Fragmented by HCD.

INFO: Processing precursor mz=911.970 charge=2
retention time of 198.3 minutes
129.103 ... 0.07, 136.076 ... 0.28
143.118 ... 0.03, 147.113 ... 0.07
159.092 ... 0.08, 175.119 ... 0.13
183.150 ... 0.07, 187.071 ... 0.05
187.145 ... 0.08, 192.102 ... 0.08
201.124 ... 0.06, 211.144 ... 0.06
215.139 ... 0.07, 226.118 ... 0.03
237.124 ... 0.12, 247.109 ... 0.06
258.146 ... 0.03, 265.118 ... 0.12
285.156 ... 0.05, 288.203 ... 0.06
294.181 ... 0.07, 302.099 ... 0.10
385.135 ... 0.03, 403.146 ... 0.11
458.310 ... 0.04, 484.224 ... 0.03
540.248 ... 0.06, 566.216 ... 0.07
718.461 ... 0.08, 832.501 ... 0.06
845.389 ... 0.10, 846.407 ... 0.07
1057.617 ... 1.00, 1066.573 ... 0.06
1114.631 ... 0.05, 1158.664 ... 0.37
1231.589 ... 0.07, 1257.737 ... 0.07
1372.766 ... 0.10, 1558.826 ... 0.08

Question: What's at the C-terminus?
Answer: R (arginine).

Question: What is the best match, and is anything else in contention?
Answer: YTGEDVTPQNFLAVLR, 0.99

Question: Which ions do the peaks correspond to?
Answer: {"136.076": "immonium Y", "175.119": "y(1)", "187.071": "internal GE", "201.124": "internal VT", "226.118": "internal PQ", "237.124": "a(2)", "247.109": "b(2)-H2O", "265.118": "b(2)", "288.203": "y(2)", "302.099": "internal GED", "403.146": "internal TGED", "458.310": "y(4)", "566.216": "b(5)", "718.461": "y(6)", "832.501": "y(7)", "1057.617": "y(9)", "1158.664": "y(10)", "1257.737": "y(11)", "1372.766": "y(12)", "1558.826": "y(14)"}

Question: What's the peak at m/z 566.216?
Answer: m/z 566.216 is due to b(5), that is, the first 5 residues (YTGED), charge 1+.